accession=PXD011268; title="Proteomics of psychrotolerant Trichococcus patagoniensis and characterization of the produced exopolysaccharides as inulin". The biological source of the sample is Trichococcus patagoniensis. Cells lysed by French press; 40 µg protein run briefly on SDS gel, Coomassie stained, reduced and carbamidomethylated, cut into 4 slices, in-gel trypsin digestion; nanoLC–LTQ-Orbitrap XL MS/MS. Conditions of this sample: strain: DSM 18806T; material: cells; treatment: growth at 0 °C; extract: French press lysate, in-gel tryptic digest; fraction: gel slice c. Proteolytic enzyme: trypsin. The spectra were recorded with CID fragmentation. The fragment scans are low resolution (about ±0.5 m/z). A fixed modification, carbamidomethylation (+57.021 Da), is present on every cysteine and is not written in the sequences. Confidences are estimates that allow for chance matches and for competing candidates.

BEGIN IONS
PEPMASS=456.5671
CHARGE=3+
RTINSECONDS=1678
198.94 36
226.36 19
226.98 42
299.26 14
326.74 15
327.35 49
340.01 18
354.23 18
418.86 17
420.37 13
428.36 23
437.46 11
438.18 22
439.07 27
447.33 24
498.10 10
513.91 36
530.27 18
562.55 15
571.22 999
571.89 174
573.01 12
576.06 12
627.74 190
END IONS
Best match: LLDDELIHEDR
Est. probability: 90%
Modifications: none | Calculated monoisotopic mass: 1366.6729 Da | Precursor mass error: +4.8 ppm | Intensity explained: 71% | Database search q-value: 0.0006 | Precursor neutral mass: 1366.679 Da | Order taken from the database: D4-R11
Peak identities: b2 = 226.98 | y7-H2O++ = 447.33 | y8++ = 513.91 | y9++ = 571.22 | y10++ = 627.74